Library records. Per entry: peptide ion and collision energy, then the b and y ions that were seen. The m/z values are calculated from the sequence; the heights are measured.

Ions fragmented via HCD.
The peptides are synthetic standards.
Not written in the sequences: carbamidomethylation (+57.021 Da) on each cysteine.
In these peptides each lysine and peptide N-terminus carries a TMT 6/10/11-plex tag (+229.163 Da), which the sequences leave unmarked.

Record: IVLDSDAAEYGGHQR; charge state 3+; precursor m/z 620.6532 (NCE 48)
175.119=77% <y1> / 220.622=8% <y3 2+> / 277.643=7% <y5 2+> / 303.178=14% <y2> / 343.254=85% <b1> / 359.175=3% <y6 2+> / 440.236=7% <y3> / 442.323=100% <b2> / 497.258=9% <y4> / 554.279=42% <y5> /
555.407=45% <b3> / 670.434=63% <b4> / 717.343=32% <y6> / 757.466=12% <b5> / 846.385=12% <y7> / 872.493=64% <b6> / 917.422=6% <y8> / 943.530=7% <b7> / 1014.567=4% <b8>

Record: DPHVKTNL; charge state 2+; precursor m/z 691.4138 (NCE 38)
345.197=100% <b1> / 442.250=2% <b2> / 470.793=8% <y6 2+> / 518.321=19% <b5 2+> / 519.319=20% <y7 2+> / 568.845=5% <b6 2+> / 579.309=16% <b3> / 625.867=12% <b7 2+> / 678.377=13% <b4> / 704.450=24% <y4> /
803.519=19% <y5> / 940.578=7% <y6> / 1037.630=61% <y7>

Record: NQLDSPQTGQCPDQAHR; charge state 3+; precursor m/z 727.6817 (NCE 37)
175.119=23% <y1> / 312.178=11% <y2> / 344.213=9% <b1> / 362.180=10% <y6 2+> / 383.215=11% <y3> / 442.196=5% <y7 2+> / 472.272=35% <b2> / 511.274=45% <y4> / 585.356=20% <b3> / 626.300=10% <y5> /
697.815=2% <y12 2+> / 700.383=98% <b4> / 723.353=77% <y6> / 787.415=100% <b5> / 883.384=35% <y7> / 1011.443=10% <y8> / 1012.526=18% <b7> / 1068.464=29% <y9> / 1113.574=4% <b8> / 1169.512=24% <y10> /
1297.570=4% <y11> / 1298.654=4% <b10> / 1394.623=2% <y12>

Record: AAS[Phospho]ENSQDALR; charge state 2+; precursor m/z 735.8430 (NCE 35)
175.119=66% <y1> / 288.203=6% <y2> / 301.207=41% <b1> / 359.240=100% <y3> / 372.244=28% <b2> / 474.267=7% <y4> / 602.326=5% <y5> / 689.358=9% <y6> / 782.328=4% <b5> / 803.401=15% <y7> /
932.443=14% <y8> / 1112.446=4% <b8>

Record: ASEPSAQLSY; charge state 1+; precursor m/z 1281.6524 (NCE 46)
182.081=5% <y1> / 269.113=3% <y2> / 301.207=100% <b1> / 388.239=80% <b2> / 517.282=63% <b3> / 614.335=16% <b4> / 701.367=21% <b5> / 772.404=5% <b6> / 900.462=1% <b7>

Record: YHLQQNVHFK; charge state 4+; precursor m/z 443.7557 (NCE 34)
262.176=1% <y2 2+> / 265.650=24% <b2 2+> / 322.192=6% <b3 2+> / 330.705=40% <y3 2+> / 376.276=70% <y1> / 380.239=3% <y4 2+> / 386.221=36% <b4 2+> / 393.234=61% <b1> / 437.261=4% <y5 2+> / 450.250=32% <b5 2+> /
460.596=1% <y9 3+> / 501.290=3% <y6 2+> / 507.272=35% <b6 2+> / 523.344=100% <y2> / 530.292=76% <b2> / 556.806=18% <b7 2+> / 565.319=2% <y7 2+> / 621.861=1% <y8 2+> / 643.377=17% <b3> / 660.403=25% <y3> /
759.471=3% <y4> / 771.435=9% <b4> / 873.514=2% <y5>

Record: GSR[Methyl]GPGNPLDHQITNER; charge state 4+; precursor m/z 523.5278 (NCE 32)
175.119=8% <y1> / 260.130=2% <y4 2+> / 272.674=2% <b3 2+> / 304.162=2% <y2> / 380.701=2% <y6 2+> / 418.204=7% <y3> / 435.243=37% <b7 2+> / 444.572=24% <b11 3+> / 449.230=15% <y7 2+> / 483.770=2% <b8 2+> /
487.258=66% <b12 3+> / 506.744=2% <y8 2+> / 516.590=2% <y14 3+> / 519.252=43% <y4> / 524.953=8% <b13 3+> / 540.312=8% <b9 2+> / 558.636=3% <b14 3+> / 597.825=100% <b10 2+> / 611.812=4% <y10 2+> / 632.336=49% <y5> /
639.664=10% <b16 3+> / 666.354=50% <b11 2+> / 697.345=1% <y12 2+> / 730.384=5% <b12 2+> / 745.871=1% <y13 2+> / 760.395=20% <y6> / 897.454=1% <y7> / 1012.481=3% <y8> / 1194.643=1% <b10>

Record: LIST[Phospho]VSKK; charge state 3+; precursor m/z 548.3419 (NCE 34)
343.254=32% <b1> / 367.270=6% <y2 2+> / 376.276=25% <y1> / 410.786=38% <y3 2+> / 456.338=20% <b2> / 460.321=100% <y4 2+> / 543.370=7% <b3> / 650.886=10% <y7 2+>

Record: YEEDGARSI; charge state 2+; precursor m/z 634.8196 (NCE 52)
132.102=35% <y1> / 219.134=38% <y2> / 375.235=13% <y3> / 393.234=93% <b1> / 446.272=4% <y4> / 503.294=94% <y5> / 522.276=100% <b2> / 618.321=6% <y6> / 651.319=47% <b3> / 747.363=5% <y7> /
766.346=82% <b4> / 823.367=45% <b5> / 894.404=7% <b6>

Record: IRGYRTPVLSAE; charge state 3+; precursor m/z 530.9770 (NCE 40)
148.060=100% <y1> / 219.098=39% <y2> / 250.181=8% <b2 2+> / 278.692=2% <b3 2+> / 306.130=4% <y3> / 343.254=7% <b1> / 419.214=1% <y4> / 438.274=10% <b5 2+> / 488.798=2% <b6 2+> / 499.355=2% <b2> /
537.325=10% <b7 2+> / 586.859=37% <b8 2+> / 615.335=1% <y6> / 643.401=22% <b9 2+> / 686.917=29% <b10 2+> / 722.435=5% <b11 2+>

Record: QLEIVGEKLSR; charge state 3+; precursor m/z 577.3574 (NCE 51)
175.119=45% <y1> / 262.151=12% <y2> / 358.229=96% <b1> / 366.750=3% <y4 2+> / 375.235=6% <y3> / 459.782=2% <y6 2+> / 471.313=49% <b2> / 509.316=2% <y7 2+> / 565.858=1% <y8 2+> / 600.355=100% <b3> /
713.440=21% <b4> / 732.493=5% <y4> / 812.508=6% <b5> / 861.536=5% <y5> / 869.529=5% <b6> / 918.557=9% <y6> / 998.572=4% <b7> / 1017.625=7% <y7> / 1130.709=3% <y8> / 1259.752=3% <y9> /
1372.836=1% <y10>

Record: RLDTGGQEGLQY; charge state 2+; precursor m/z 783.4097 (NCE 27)
182.081=2% <y1> / 310.140=11% <y2> / 386.271=2% <b1> / 479.269=3% <b7 2+> / 543.791=22% <b8 2+> / 572.301=25% <b9 2+> / 614.382=22% <b3> / 628.843=40% <b10 2+> / 692.873=100% <b11 2+> / 952.437=5% <y9> /
957.531=8% <b7> / 1086.574=13% <b8> / 1143.596=14% <b9> / 1256.680=33% <b10>